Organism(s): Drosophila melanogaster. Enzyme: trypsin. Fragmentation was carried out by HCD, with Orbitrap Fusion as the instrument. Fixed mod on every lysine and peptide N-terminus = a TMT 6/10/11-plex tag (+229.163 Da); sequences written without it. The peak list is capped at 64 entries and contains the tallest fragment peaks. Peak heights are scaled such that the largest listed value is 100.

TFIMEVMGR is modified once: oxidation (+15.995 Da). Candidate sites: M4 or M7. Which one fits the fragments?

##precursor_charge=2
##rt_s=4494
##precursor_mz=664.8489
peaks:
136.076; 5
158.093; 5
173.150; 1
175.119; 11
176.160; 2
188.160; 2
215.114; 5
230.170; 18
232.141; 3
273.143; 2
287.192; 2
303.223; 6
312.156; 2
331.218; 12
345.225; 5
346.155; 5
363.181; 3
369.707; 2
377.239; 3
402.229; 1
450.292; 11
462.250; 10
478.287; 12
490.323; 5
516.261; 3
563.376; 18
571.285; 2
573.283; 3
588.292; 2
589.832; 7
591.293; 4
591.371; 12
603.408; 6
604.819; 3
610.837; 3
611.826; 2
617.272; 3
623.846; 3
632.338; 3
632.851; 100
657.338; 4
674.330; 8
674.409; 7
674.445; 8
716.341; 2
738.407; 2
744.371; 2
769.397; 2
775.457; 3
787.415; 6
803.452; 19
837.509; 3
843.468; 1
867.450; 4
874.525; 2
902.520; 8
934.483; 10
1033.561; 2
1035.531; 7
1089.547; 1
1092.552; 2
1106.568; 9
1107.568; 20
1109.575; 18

site: M4 | peptide: TFIM(+15.99)EVMGR. M4 fits y4 at 462.250, y5 at 591.293 and b5 at 867.450; the alternative, M7, fails to.

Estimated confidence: high, 99%
What each peak is: 632.851 is p-CH4SO++, 803.452 is b5-CH4SO, 230.170 is whole tag, 563.376 is a3, 478.287 is b2, 591.371 is b3, 331.218 is b1, 175.119 is y1, 450.292 is a2, 462.250 is y4, 934.483 is y8-CH4SO, 902.520 is b6-CH4SO, 674.330 is y6-CH4SO, 674.409 is b4-CH4SO, 303.223 is a1, 787.415 is y7-CH4SO, 215.114 is y2-NH3, 346.155 is y3-NH3, 158.093 is y1-NH3, 867.450 is b5, 591.293 is y5, 573.283 is y5-H2O, 232.141 is y2, 363.181 is y3, 1033.561 is b7-CH4SO, 738.407 is b4